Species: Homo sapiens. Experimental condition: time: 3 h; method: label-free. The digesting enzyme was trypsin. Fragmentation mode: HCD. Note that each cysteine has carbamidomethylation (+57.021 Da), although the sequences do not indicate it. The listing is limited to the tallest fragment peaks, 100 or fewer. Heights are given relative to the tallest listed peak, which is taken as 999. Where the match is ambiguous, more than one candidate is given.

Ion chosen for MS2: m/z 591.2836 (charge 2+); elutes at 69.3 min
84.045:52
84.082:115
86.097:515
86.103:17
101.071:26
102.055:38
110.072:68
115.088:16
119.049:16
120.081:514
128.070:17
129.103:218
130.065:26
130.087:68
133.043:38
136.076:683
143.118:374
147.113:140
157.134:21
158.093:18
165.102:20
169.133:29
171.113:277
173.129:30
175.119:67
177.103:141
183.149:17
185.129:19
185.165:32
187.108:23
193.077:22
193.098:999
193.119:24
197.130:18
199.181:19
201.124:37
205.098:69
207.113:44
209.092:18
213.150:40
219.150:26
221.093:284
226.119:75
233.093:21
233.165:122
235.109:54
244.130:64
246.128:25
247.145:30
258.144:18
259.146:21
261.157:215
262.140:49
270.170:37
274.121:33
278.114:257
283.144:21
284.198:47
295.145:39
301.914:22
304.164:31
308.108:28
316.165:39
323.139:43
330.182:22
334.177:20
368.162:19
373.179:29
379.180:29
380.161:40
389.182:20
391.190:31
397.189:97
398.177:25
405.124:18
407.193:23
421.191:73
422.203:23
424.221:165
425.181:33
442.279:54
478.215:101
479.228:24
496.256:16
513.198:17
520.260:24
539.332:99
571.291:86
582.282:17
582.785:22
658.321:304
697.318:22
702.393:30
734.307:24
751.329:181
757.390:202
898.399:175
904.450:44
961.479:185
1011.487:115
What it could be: {"GYGFVSFYNK": 0.99}
Modified residues: none; Elemental formula: C58H76N12O15; Monoisotopic mass: 1180.5553 Da; Explained intensity: 59%; Cleavages seen: 8 of 9; Taxon: Homo sapiens; Order not shown by the fragments: G1-Y2
Peak identities: a2 at 193.098 | immonium Y at 136.076 | immonium F at 120.081 | y5 at 658.321 | b2 at 221.093 | b3 at 278.114 | y1-H2O at 129.103 | y2 at 261.157 | y6 at 757.390 | y8 at 961.479 | y3 at 424.221 | internal GF-CO at 177.103 | y1 at 147.113 | immonium K-NH3 at 84.082 | a4 at 397.189 | y4 at 571.291 | internal GF at 205.098 | y1-NH3 at 130.087 | y2-NH3 at 244.130 | internal SF at 235.109 | y7 at 904.450 | internal SF-CO at 207.113 | internal FVS-H2O at 316.165 | b4 at 425.181 | internal GFV at 304.164 | internal FV at 247.145 | internal FV-CO at 219.150 | y3-NH3 at 407.193 | internal VS at 187.108 | precursor-H2O++ M+1 at 582.785 | internal FVS at 334.177 | internal YGF at 368.162 | precursor-H2O++ at 582.282
Looks chimeric with: AVLFCLSEDK (2+, m/z 591.30): b2 at 171.113 | y2 at 262.140 | b3 at 284.198 | y4 at 478.215 | y6 at 751.329 | y7 at 898.399 | y8 at 1011.487